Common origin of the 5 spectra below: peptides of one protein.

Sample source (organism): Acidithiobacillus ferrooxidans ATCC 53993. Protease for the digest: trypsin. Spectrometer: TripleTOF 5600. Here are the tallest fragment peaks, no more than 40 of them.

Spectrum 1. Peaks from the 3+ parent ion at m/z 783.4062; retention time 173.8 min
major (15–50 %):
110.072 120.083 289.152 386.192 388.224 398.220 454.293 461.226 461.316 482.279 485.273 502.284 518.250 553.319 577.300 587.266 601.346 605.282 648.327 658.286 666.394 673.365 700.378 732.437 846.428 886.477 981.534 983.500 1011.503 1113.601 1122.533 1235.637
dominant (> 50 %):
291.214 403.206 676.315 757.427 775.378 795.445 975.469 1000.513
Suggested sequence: (itraq4)-MGGAGSAVAEFLLNEGVVVPMR
Conf.: very high
Alternatives: none close
Peak labels: b10 = 975.469, b7 = 676.315, b8 = 775.378, y9 = 1000.513, y3 = 403.206, y7 = 757.427, b9 = 846.428, b11 = 1122.533, Imm-F = 120.083, b6-H2O = 587.266, y4 = 502.284, y5 = 601.346, b6 = 605.282, y3-NH3 = 386.192, y8 = 886.477, y10 = 1113.601, b5 = 518.250, b4 = 461.226, y9-NH3 = 983.500, a7 = 648.327, b12 = 1235.637

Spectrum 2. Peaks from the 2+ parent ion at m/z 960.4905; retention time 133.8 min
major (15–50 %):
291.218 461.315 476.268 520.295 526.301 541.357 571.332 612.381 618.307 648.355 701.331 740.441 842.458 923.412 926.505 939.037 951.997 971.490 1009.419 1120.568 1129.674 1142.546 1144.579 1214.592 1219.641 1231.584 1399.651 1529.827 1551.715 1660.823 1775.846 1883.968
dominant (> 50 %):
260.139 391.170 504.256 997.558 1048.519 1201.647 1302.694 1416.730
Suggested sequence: (itraq4)-DMLNTGFAWQGPALVR
Conf.: very high
Alternatives: none close
Peak labels: y11 = 1201.647, y12 = 1302.694, y13 = 1416.730, b2 = 391.170, b1 = 260.139, b3 = 504.256, y9 = 997.558, y6 = 612.381, y8 = 926.505, b4 = 618.307, a3 = 476.268, y7 = 740.441, parent-NH3²⁺ = 951.997, b5-H2O = 701.331, y14 = 1529.827

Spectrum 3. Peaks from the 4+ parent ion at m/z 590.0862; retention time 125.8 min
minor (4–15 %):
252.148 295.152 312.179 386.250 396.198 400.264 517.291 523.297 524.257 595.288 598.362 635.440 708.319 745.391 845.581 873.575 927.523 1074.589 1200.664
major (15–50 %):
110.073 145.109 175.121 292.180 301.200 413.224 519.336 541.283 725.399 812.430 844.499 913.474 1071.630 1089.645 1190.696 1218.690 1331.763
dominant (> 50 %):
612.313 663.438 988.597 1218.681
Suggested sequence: (itraq4)-FVK(itraq4)PLDTELLTSLAQTHR
Conf.: very high
Alternatives: none close
Peak labels: b6 = 988.597, y5 = 612.313, b3 = 663.438, y7 = 812.430, y8 = 913.474, b9 = 1331.763, y4 = 541.283, b7 = 1089.645, b8 = 1218.690, a8 = 1190.696, y3 = 413.224, y6 = 725.399, b7-H2O = 1071.630, y1 = 175.121, Imm-H = 110.073, whole tag = 145.109, b1 = 292.180, b8-H2O = 1200.664, y4-NH3 = 524.257, y2-NH3 = 295.152, a3 = 635.440, y17⁴⁺ = 517.291, b5 = 873.575, y5-NH3 = 595.288, y3-NH3 = 396.198, a5 = 845.581, K(itraq4)PLD internal = 598.362, y2 = 312.179

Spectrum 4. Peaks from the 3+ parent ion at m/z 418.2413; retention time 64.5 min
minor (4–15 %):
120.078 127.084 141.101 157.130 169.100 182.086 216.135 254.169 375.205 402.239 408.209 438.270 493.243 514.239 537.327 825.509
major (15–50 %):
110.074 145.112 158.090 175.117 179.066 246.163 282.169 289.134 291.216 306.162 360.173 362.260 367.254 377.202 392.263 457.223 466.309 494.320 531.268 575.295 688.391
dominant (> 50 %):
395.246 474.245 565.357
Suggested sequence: (itraq4)-HLVAITPAMR
Conf.: very high
Alternatives: none close
Peak labels: y4 = 474.245, b2 = 395.246, b4 = 565.357, b3 = 494.320, b1 = 282.169, y3 = 377.202, y5 = 575.295, y4-NH3 = 457.223, y1 = 175.117, y2-NH3 = 289.134, y3-NH3 = 360.173, a2 = 367.254, y1-NH3 = 158.090, y2 = 306.162, y6 = 688.391, a1 = 254.169

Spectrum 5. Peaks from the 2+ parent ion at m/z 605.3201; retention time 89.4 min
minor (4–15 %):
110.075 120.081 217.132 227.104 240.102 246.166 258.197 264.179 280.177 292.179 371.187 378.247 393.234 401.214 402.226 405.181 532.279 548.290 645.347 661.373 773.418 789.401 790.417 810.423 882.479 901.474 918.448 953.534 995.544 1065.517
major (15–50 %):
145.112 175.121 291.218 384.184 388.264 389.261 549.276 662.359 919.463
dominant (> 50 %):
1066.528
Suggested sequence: (itraq4)-FEQLFPER
Conf.: very high
Alternatives: none close
Peak labels: b4 = 662.359, b3 = 549.276, y1 = 175.121, y3-NH3 = 384.184, b1 = 292.179, y3 = 401.214, y4 = 548.290, y5 = 661.373, Imm-F = 120.081, b4-NH3 = 645.347, a1 = 264.179

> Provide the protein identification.
1-deoxy-D-xylulose-5-phosphate synthase (dxs, A0A2W1KL12).

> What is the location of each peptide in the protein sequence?
HLVAITPAMR (332-341), FEQLFPER (349-356), DMLNTGFAWQGPALVR (453-468), FVKPLDTELLTSLAQTHR (529-546), MGGAGSAVAEFLLNEGVVVPMR (557-578).

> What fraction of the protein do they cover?
12% of the protein: 74 of 624 residues.